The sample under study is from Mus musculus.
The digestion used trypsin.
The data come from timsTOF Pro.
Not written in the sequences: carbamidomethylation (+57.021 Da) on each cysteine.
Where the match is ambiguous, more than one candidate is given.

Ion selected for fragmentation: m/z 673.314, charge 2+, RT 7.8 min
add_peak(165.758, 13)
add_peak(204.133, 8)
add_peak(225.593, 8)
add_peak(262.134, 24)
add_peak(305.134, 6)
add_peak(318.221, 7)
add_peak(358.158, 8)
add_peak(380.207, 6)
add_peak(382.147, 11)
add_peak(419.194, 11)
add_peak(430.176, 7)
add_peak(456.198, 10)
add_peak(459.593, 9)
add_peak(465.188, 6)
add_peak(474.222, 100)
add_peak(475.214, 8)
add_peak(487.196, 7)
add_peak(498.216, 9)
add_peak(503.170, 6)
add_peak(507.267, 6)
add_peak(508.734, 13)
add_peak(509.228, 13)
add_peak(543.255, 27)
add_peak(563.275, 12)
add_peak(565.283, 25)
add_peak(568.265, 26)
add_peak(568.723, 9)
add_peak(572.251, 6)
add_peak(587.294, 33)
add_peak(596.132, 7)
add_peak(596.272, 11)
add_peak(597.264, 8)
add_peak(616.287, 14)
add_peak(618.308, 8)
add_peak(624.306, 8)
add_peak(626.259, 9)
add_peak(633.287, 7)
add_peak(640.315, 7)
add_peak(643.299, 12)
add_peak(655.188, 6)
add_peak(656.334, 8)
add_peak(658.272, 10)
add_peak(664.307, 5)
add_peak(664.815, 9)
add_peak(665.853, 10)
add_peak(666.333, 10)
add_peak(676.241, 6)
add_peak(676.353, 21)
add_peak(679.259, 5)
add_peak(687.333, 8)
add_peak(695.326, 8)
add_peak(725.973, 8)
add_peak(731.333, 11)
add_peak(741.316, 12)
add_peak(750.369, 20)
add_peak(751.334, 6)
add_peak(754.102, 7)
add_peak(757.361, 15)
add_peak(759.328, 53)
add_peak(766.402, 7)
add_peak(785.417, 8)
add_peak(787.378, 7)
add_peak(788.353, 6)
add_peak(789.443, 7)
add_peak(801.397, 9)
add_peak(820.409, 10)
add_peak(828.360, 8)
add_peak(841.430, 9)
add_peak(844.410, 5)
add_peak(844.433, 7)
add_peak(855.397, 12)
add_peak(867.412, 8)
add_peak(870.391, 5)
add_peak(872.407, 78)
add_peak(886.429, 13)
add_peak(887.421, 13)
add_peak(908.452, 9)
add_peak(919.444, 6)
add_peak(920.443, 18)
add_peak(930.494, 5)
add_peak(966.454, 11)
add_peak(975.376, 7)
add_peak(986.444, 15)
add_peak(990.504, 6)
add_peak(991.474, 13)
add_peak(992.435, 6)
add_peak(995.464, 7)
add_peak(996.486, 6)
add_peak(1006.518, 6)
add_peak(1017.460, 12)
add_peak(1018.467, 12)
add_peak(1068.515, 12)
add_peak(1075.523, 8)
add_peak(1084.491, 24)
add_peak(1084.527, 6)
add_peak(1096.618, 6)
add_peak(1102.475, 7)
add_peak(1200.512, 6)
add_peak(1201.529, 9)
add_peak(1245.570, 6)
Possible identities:
#1 TDIEHYIPDDK: 0.99
PTMs: none; Monoisotopic mass: 1344.6198 Da; Bonds covered: 7 of 10; Protein: Hyaluronidase PH-20 (Spam1, P48794); Residues: 128-138; Order not shown by the fragments: T1-D2, P8-D9, D10-K11
Peak identities: y(4) = 474.222; b(7) = 872.407; b(6) = 759.328; y(5) = 587.294; internal IEHY = 543.255; y(9)++ = 565.283; b(9) = 1084.491; y(6) = 750.369; y(7) = 887.421; y(8)++ = 508.734; b(6)-H2O = 741.316; b(5) = 596.272; a(6) = 731.333; parent-NH3++ = 664.815; internal DIE = 358.158; parent-H2O++ = 664.307; y(7)-NH3 = 870.391